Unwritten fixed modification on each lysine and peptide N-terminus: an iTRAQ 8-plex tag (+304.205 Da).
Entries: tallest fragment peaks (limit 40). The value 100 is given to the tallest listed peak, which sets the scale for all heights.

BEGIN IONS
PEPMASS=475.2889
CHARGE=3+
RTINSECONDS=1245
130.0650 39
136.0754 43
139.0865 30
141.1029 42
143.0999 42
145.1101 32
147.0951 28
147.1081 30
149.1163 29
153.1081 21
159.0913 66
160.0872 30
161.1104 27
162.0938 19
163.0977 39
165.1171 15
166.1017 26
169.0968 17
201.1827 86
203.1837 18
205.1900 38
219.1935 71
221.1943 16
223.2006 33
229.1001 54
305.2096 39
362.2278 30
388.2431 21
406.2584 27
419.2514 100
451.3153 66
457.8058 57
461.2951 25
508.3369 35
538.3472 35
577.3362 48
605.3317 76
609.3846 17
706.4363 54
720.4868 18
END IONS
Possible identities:
  NWIPASK	likely, 65%
  NWLPASK	long shot, 35%
I/L variants: identical fragment masses.
Ion assignments for the first candidate: 159.0913 -> Imm-W, 305.2096 -> tag ion, 419.2514 -> b1, 451.3153 -> y1, 538.3472 -> y2, 577.3362 -> a2, 605.3317 -> b2, 609.3846 -> y3, 706.4363 -> y4

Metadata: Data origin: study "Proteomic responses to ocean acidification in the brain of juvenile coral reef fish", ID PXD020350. Taxonomy: Acanthochromis polyacanthus. The sample: material: whole brain; time: juvenile, 5 weeks old; extract: protein, tryptic peptides, SCX fractionated; mixed channels: control and elevated CO2 (short-term, long-term, inter-generational) for sensitive and tolerant parental phenotypes. Digestion was done with trypsin. The spectra were recorded on Q Exactive HF.